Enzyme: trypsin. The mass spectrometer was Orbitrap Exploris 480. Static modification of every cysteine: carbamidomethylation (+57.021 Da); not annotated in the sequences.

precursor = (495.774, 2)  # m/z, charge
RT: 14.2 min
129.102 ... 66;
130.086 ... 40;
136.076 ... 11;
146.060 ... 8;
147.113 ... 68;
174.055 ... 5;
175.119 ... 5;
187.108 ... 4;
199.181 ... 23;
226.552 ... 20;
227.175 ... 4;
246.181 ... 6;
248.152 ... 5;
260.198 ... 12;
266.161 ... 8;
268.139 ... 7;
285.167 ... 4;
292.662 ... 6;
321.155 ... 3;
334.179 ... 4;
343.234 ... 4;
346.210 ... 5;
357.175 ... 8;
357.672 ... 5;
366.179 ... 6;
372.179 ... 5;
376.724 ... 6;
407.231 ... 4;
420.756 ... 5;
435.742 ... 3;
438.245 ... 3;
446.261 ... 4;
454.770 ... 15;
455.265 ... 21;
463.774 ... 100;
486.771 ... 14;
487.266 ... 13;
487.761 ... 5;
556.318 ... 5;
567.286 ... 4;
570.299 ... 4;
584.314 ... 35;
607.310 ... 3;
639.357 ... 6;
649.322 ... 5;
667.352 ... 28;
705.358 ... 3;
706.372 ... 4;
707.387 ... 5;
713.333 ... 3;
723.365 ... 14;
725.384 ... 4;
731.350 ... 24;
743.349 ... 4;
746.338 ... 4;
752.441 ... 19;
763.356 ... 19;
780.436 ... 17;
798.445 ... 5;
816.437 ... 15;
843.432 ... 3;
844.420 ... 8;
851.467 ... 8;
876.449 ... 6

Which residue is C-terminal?
The residue is lysine (K).

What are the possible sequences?
QRVAEM(ox)IK, 99%

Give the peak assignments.
parent-CH4SO++ (463.774); y1 (147.113); y1-H2O (129.102); y1-NH3 (130.086); b5 (584.314); b6-CH4SO (667.352); b6 (731.350); b4 (455.265); b7-CH4SO (780.436); a7 (816.437); parent-H2O++ (486.771); parent-NH3++ (487.266); y2 (260.198); b7 (844.420); b6-H2O++ (357.175); b2-NH3 (268.139); b5++ (292.662); b6++ (366.179); a5 (556.318); b6-NH3++ (357.672); y3 (407.231); y6 (706.372); b2 (285.167); y3-CH4SO (343.234); b5-NH3 (567.286); b4-NH3 (438.245); y5 (607.310); b6-H2O (713.333)

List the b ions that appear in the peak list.
b2, b4, b5, b6 and b7.

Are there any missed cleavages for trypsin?
1 missed, following R2.